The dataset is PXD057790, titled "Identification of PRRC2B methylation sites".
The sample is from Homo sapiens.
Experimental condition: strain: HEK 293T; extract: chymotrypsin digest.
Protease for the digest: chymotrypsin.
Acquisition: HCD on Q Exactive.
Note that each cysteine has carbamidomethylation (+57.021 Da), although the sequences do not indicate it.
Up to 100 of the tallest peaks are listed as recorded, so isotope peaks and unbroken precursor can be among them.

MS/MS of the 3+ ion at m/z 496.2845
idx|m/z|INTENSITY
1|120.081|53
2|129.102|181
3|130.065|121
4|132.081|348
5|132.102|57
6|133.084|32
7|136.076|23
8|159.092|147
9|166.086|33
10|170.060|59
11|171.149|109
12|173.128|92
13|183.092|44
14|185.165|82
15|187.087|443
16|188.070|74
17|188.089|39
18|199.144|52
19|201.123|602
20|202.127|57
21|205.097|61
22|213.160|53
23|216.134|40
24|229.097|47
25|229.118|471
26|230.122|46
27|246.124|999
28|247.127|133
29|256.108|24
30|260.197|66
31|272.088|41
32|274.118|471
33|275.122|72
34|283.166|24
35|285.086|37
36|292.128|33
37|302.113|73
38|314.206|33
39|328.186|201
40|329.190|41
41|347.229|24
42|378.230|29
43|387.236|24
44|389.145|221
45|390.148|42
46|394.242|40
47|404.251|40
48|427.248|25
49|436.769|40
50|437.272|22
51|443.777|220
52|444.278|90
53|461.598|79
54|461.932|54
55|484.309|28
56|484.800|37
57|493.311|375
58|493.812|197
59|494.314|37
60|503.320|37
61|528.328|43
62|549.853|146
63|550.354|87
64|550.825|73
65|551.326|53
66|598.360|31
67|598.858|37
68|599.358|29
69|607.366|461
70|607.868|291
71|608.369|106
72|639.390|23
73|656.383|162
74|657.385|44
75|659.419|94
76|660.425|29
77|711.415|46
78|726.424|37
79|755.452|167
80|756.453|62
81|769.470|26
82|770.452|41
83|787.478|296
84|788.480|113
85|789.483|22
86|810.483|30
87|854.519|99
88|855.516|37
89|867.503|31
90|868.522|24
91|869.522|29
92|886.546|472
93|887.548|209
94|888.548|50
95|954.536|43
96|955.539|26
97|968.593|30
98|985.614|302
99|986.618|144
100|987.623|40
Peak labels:
- y1, 132.102
- y2, 260.197
- y3, 347.229
- y4, 404.251
- y5, 503.320
- y6, 659.419
- y7, 787.478
- y7^2, 394.242
- y8, 886.546
- y8^2, 443.777
- y9, 985.614
- y9^2, 493.311
- y10^2, 549.853
- y11^2, 607.366
- b2, 274.118
- b3, 389.145
- y7-H2O, 769.470
- y7-NH3, 770.452
- y8-NH3, 869.522
- y9-NH3, 968.593
- y9-H2O^2, 484.309
- y9-NH3^2, 484.800
- y11-H2O^2, 598.360
- y11-NH3^2, 598.858
- b2-H2O, 256.108
- a2, 246.124
- int VV-CO, 171.149
- int IV-CO, 185.165
- int VV, 199.144
- int DI-CO, 201.123
- int IV, 213.160
- int SK, 216.134
- int DI, 229.118
- int WD, 302.113
- int DIV, 328.186
- immonium W, 159.092
- int DI-CO M+1, 202.127
- int DI M+1, 230.122
- a2 M+1, 247.127
- b2 M+1, 275.122
- int DIV M+1, 329.190
- b3 M+1, 390.148
- y8^2 M+1, 444.278
- y9^2 M+1, 493.812
- y9^2 M+2, 494.314
- y10^2 M+1, 550.354
- y11-NH3^2 M+1, 599.358
- y11^2 M+1, 607.868
- y11^2 M+2, 608.369
- y6 M+1, 660.425
- y7 M+1, 788.480
- y7 M+2, 789.483
- y8 M+1, 887.548
- y8 M+2, 888.548
- y9 M+1, 986.618
- y9 M+2, 987.623
Rank 1: SWDIVVQRVGSKL (confident)
Mods: none | Formula: C67H111N19O19 | Calculated mass: 1485.8304 Da | Precursor error: +0.9 ppm | Explained intensity: 73% | Cleavages seen: 11 of 12 | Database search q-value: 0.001 | Source protein: Eukaryotic translation initiation factor 3 subunit D (EIF3D, O15371) | Taxon: Homo sapiens | Observed mass: 1485.832 Da | Order taken from the database: S1-W2